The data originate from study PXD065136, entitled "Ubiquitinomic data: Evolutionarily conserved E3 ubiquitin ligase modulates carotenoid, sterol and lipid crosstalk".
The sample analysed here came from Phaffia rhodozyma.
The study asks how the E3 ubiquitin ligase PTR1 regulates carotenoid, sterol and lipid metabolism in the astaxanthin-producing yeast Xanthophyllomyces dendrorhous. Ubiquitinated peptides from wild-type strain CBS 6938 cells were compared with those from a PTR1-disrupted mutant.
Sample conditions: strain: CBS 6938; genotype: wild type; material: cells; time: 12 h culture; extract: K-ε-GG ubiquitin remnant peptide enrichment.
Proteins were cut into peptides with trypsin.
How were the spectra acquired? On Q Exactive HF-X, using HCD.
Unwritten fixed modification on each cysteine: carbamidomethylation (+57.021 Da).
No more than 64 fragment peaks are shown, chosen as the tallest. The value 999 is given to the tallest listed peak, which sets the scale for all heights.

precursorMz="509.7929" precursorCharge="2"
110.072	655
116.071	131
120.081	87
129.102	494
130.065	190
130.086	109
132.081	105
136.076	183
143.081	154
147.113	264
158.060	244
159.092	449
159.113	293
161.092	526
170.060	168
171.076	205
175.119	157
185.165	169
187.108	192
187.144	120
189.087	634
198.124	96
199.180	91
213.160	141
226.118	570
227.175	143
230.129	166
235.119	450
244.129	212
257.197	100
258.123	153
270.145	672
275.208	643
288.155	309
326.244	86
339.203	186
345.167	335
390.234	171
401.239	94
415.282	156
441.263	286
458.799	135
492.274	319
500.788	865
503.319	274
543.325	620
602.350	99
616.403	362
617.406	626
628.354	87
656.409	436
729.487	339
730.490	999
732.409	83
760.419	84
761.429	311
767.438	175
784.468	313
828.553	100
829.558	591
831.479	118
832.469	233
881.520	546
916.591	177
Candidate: HPQLPTIGR (0.99)
Calculated monoisotopic mass: 1017.5720 Da
Mass error: -0.7 ppm
Share of listed intensity explained: 27%
Backbone bonds with an ion: 5 of 8
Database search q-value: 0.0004
From protein: Conserved WD40 repeat-containing protein (A0A0F7SKH4)
Organism: Phaffia rhodozyma
Identified fragments:
110.072	655 [imm(H)]
116.071	131 [n/a]
120.081	87 [n/a]
129.102	494 [n/a]
130.065	190 [n/a]
130.086	109 [n/a]
132.081	105 [n/a]
136.076	183 [n/a]
143.081	154 [n/a]
147.113	264 [n/a]
158.060	244 [n/a]
159.092	449 [n/a]
159.113	293 [n/a]
161.092	526 [n/a]
170.060	168 [n/a]
171.076	205 [n/a]
175.119	157 [y1]
185.165	169 [n/a]
187.108	192 [n/a]
187.144	120 [n/a]
189.087	634 [n/a]
198.124	96 [n/a]
199.180	91 [n/a]
213.160	141 [n/a]
226.118	570 [n/a]
227.175	143 [n/a]
230.129	166 [n/a]
235.119	450 [b2]
244.129	212 [n/a]
257.197	100 [n/a]
258.123	153 [n/a]
270.145	672 [n/a]
275.208	643 [n/a]
288.155	309 [n/a]
326.244	86 [n/a]
339.203	186 [internal PQL]
345.167	335 [b3-H2O]
390.234	171 [n/a]
401.239	94 [n/a]
415.282	156 [n/a]
441.263	286 [y8(2+)]
458.799	135 [n/a]
492.274	319 [n/a]
500.788	865 [parent-H2O(2+)]
503.319	274 [n/a]
543.325	620 [y5]
602.350	99 [n/a]
616.403	362 [n/a]
617.406	626 [n/a]
628.354	87 [n/a]
656.409	436 [y6]
729.487	339 [n/a]
730.490	999 [n/a]
732.409	83 [n/a]
760.419	84 [n/a]
761.429	311 [n/a]
767.438	175 [y7-NH3]
784.468	313 [y7]
828.553	100 [n/a]
829.558	591 [n/a]
831.479	118 [n/a]
832.469	233 [n/a]
881.520	546 [y8]
916.591	177 [n/a]